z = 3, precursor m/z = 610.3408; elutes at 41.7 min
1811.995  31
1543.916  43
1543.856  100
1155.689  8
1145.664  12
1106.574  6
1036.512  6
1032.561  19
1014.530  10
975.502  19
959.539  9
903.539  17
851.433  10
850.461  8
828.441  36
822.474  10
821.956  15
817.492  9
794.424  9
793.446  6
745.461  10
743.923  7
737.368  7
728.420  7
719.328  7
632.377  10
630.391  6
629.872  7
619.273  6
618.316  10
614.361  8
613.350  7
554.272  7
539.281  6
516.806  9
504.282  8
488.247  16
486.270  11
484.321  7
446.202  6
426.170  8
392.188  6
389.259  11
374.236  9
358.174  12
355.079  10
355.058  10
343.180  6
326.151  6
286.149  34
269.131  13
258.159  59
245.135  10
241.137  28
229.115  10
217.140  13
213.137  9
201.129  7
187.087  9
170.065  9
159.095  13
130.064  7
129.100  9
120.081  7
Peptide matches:
1) WVGLDLLEGTIKDNKK (confident)
Bond coverage: 11 of 15
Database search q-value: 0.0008
Observed mass: 1828.001 Da
Assignments:
389.259 y3
504.282 y4
632.377 y5
745.461 y6
903.539 y8
1032.561 y9
1145.664 y10
629.872 y11 2+
743.923 y13 2+
1543.856 y14
821.956 y15 2+
343.180 b3
486.270 y4-H2O
614.361 y5-H2O
728.420 y6-NH3
258.159 a2
358.174 int KDN
159.095 Imm-W

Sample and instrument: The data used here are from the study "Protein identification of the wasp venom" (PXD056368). Cleaved with trypsin. The instrument used was TripleTOF 5600+.